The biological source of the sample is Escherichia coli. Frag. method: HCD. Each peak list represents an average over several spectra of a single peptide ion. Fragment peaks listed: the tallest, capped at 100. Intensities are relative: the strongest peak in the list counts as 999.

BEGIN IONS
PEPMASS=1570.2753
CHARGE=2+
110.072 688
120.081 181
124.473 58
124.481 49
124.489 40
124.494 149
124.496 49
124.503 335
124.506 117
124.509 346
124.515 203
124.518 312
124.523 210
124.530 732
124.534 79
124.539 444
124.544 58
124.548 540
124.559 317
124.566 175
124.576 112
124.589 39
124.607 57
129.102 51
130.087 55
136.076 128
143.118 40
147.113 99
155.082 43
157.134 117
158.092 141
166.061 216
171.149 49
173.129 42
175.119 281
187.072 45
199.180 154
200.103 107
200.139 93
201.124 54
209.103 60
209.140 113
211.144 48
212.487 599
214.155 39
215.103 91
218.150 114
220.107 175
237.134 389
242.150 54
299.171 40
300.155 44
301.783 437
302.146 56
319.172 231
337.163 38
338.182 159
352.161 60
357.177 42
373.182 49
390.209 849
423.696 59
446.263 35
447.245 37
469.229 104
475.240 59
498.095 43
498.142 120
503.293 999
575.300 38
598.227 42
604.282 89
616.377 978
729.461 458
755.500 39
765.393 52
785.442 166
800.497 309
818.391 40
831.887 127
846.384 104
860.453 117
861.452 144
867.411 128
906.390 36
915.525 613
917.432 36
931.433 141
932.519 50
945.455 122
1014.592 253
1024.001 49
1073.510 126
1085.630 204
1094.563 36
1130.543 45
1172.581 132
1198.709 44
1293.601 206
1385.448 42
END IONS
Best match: ISHHENQVQVH(+79.97)SEHAQLAVDALLIASGR
Est. probability: 0.99
Modified residues: phosphorylation on H11 | Theoretical neutral mass: 3138.5360 Da | Explained intensity: 45% | Protein: Probable pyridine nucleotide-disulfide oxidoreductase RclA (rclA, P77212) | Protein positions: 225-252 | Organism: Escherichia coli | Residues the ladder does not order: I1-S2, N6-Q7, H11-Q16, S26-G27
What each peak is: 110.072 [immonium H], 158.092 [y1-NH3], 173.129 [a2], 175.119 [y1], 187.072 [int(DA)], 200.103 [int(AQ)], 201.124 [b2], 209.103 [int(HA)], 214.155 [int(QL-CO)], 215.103 [int(VD)], 242.150 [int(QL)], 300.155 [int(DAL)], 302.146 [y3-NH3], 319.172 [y3], 337.163 [int(HAQ)], 338.182 [b3], 357.177 [int(AVDA)], 373.182 [y4-NH3], 390.209 [y4], 447.245 [a4], 475.240 [b4], 503.293 [y5], 604.282 [b5], 616.377 [y6], 729.461 [y7], 800.497 [y8], 818.391 [a7], 846.384 [b7], 915.525 [y9], 945.455 [b8], 1014.592 [y10], 1073.510 [b9], 1085.630 [y11], 1172.581 [b10], 1198.709 [y12]